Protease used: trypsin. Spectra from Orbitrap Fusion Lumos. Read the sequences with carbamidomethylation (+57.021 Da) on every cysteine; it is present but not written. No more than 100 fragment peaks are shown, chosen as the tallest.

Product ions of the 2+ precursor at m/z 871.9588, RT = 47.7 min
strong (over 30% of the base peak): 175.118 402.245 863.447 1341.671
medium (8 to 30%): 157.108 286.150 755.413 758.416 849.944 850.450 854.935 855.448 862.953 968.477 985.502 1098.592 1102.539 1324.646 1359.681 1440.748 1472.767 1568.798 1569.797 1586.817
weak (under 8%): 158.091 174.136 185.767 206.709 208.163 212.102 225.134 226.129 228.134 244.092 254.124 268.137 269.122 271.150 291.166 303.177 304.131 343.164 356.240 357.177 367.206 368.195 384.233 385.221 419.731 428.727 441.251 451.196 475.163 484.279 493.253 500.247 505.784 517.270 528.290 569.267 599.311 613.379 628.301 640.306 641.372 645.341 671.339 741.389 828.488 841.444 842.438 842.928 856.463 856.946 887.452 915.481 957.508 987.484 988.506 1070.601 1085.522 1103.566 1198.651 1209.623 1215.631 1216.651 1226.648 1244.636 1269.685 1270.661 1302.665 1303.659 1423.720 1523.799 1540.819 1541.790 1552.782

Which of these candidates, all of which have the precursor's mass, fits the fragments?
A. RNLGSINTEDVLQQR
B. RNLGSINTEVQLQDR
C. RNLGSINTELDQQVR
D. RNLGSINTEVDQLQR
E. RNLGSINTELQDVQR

Answer: E
For the b and y ions, the match counts are 22 for A, 20 for B, 25 for C, 22 for D and 28 for E.

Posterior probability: 99%
Identified fragments:
* 157.11 = y1-H2O
* 158.09 = y1-NH3
* 175.12 = y1
* 228.13 = NL internal
* 244.09 = QD internal
* 254.12 = b2-NH3
* 271.15 = b2
* 286.15 = y2-NH3
* 303.18 = y2
* 356.24 = a3
* 357.18 = LQD internal
* 367.21 = b3-NH3
* 384.23 = b3
* 385.22 = y3-NH3
* 402.25 = y3
* 419.73 = b8-H2O++
* 441.25 = b4
* 493.25 = b9++
* 500.25 = y4-NH3
* 517.27 = y4
* 528.29 = b5
* 599.31 = y10-H2O++
* 613.38 = a6
* 628.30 = y5-NH3
* 641.37 = b6
* 671.34 = b12++
* 741.39 = y6-NH3
* 755.41 = b7
* 758.42 = y6
* 856.46 = b8
* 862.95 = parent-H2O++
* 863.45 = parent-NH3++
* 887.45 = y7
* 957.51 = a9
* 968.48 = b9-NH3
* 985.50 = b9
* 988.51 = y8
* 1085.52 = y9-NH3
* 1098.59 = b10
* 1102.54 = y9
* 1198.65 = a11
* 1209.62 = b11-NH3
* 1215.63 = y10
* 1226.65 = b11
* 1302.67 = y11
* 1303.66 = y11 13C
* 1324.65 = b12-NH3
* 1341.67 = b12
* 1359.68 = y12
* 1423.72 = b13-NH3
* 1440.75 = b13
* 1472.77 = y13
* 1568.80 = b14
* 1569.80 = y14-NH3
* 1586.82 = y14